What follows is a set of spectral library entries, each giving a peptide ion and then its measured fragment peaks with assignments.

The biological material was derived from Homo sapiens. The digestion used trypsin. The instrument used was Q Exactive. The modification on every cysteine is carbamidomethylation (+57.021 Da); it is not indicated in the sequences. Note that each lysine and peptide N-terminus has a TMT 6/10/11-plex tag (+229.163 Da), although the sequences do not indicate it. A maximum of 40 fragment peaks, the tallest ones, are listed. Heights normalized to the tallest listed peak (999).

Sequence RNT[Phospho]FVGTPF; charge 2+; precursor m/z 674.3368
120.081 233 F immonium
193.639 94
230.170 97 intact tag
236.663 130
250.660 122
263.138 968 y(2)
287.186 118
292.178 999
341.167 155
343.202 178
344.248 118
351.715 318
360.721 101
365.713 437 b(4)-H3PO4 2+
386.271 81 b(1)
401.249 358
410.254 154
415.247 68 b(5)-H3PO4 2+
443.758 161 b(6)-H3PO4 2+
450.238 185
452.763 94
472.267 66
480.284 119
483.286 70 b(2)-NH3
485.276 227
489.289 106
494.281 169 b(7)-H3PO4 2+
542.807 65 b(8)-H3PO4 2+
566.324 223
583.350 371 b(3)-H3PO4
685.395 73
702.423 84
713.391 187
730.418 133 b(4)-H3PO4
731.404 74
801.492 129
959.559 190
969.543 146
977.570 99
987.550 103 b(7)-H3PO4
Confidence: high, 99%

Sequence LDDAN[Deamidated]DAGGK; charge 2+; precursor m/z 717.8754
110.071 59
136.075 105
159.133 24
175.119 51
175.156 47
176.159 84
188.159 169
230.170 999 intact tag
248.180 53
315.259 129 a(1)
343.253 136 b(1)
345.196 112
376.275 147 y(1)
393.233 33
433.296 68 y(2)
458.280 238 b(2)
490.318 84 y(3)
501.322 49
508.256 34
561.355 299 y(4)
573.307 457 b(3)
589.263 25
636.314 30
644.343 72 b(4)
649.370 25
662.354 70
676.381 277 y(5)
759.370 231 b(5)
791.408 104 y(6)
862.448 95 y(7)
874.396 150 b(6)
945.428 27 b(7)
977.472 49 y(8)
1002.450 27 b(8)
1077.481 23
1092.495 30 y(9)
1205.577 25
1259.589 27
1276.621 58
1277.620 104
Confidence: high, 99%